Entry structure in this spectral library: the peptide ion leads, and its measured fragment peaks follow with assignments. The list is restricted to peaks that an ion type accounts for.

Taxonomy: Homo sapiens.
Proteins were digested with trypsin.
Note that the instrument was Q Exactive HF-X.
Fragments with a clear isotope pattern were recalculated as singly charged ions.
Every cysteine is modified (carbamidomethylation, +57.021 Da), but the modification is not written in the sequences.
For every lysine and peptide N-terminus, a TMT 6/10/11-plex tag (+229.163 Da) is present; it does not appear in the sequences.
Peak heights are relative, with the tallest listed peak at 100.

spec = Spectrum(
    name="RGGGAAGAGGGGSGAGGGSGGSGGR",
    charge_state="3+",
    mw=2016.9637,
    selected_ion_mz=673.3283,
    moz=[158.093, 175.119, 378.720, 414.238, 442.749, 490.238, 571.797, 577.269, 634.291, 635.827, 691.312, 730.323, 748.335, 756.433, 819.371, 876.393, 941.515, 998.535, 1055.555, 1181.598, 1191.507, 1199.609, 1327.669],
    height=[12, 100, 10, 17, 28, 10, 28, 11, 21, 20, 26, 10, 83, 10, 34, 50, 35, 25, 51, 16, 10, 44, 14],
    label=["y1-NH3", "y1", "b7++", "b8++", "b9++", "y6", "b13++", "y7", "y8", "b15++", "y9", "y10-H2O", "y10", "b7", "y11", "y12", "b10", "b11", "b12", "b14-H2O", "y17", "b14", "b16"]
)
Reliability: 0.99

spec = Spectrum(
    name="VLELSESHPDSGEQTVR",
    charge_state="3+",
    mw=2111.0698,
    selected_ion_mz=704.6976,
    moz=[102.055, 110.071, 175.119, 197.103, 225.098, 230.170, 301.243, 329.237, 442.323, 503.293, 571.365, 684.450, 753.471, 771.481, 776.390, 872.527, 882.513, 891.417, 900.524, 959.560, 969.546, 987.555, 988.468],
    height=[8, 100, 25, 9, 9, 51, 6, 14, 11, 8, 31, 18, 7, 13, 42, 7, 9, 17, 23, 6, 11, 30, 91],
    label=["immonium E", "immonium H", "y1", "internal-SH-CO", "internal-SH", "cleaved tag", "a1", "b1", "b2", "y4", "b3", "b4", "b5-H2O", "b5", "y7", "a6", "b6-H2O", "y8", "b6", "a7", "b7-H2O", "b7", "y9"]
)
Reliability: 0.99

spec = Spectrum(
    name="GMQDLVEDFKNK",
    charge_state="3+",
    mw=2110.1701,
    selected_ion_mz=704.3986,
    moz=[230.170, 287.190, 376.275, 418.232, 490.319, 546.292, 661.319, 774.402, 847.577, 873.470, 994.646, 1109.673, 1117.540, 1238.714, 1337.783, 1450.868, 1735.903, 2111.179],
    height=[40, 5, 9, 6, 8, 4, 27, 9, 5, 5, 35, 8, 13, 8, 5, 10, 4, 100],
    label=["cleaved tag", "b1", "y1", "b2", "y2", "b3", "b4", "b5", "y3", "b6", "y4", "y5", "b8", "y6", "y7", "y8", "b11", "p"]
)
Reliability: 0.99

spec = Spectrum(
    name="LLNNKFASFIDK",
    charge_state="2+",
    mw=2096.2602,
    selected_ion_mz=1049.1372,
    moz=[230.170, 315.260, 343.254, 376.276, 456.339, 491.303, 570.381, 604.388, 684.423, 707.430, 751.458, 838.487, 909.526, 1013.687, 1040.134, 1041.684, 1056.594, 1188.754, 1259.792, 1346.818, 1493.888, 1641.934, 1722.001, 1755.021, 2097.269],
    height=[46, 6, 12, 41, 7, 8, 4, 5, 3, 2, 3, 6, 6, 2, 3, 7, 6, 5, 5, 5, 3, 4, 21, 8, 100],
    label=["cleaved tag", "a1", "b1", "y1", "b2", "y2", "b3", "y3", "b4", "y8++", "y4", "y5", "y6", "a5", "p-H2O++", "b5", "y7", "b6", "b7", "b8", "b9", "y10", "b11", "y11", "p"]
)
Reliability: 0.99

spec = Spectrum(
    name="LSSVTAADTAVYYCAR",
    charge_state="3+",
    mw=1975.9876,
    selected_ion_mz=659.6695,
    moz=[136.076, 158.092, 173.092, 175.119, 230.170, 343.254, 389.160, 406.187, 430.286, 517.318, 569.250, 588.392, 616.387, 699.424, 717.434, 732.313, 770.460, 788.471, 831.382, 859.509, 902.420, 974.537],
    height=[49, 16, 14, 92, 93, 17, 19, 15, 13, 52, 39, 13, 46, 100, 80, 83, 73, 68, 58, 22, 26, 26],
    label=["immonium Y", "y1-NH3", "internal-TA", "y1", "cleaved tag", "b1", "y3-NH3", "y3", "b2", "b3", "y4", "a4", "b4", "b5-H2O", "b5", "y5", "b6-H2O", "b6", "y6", "b7", "y7", "b8"]
)
Reliability: 0.99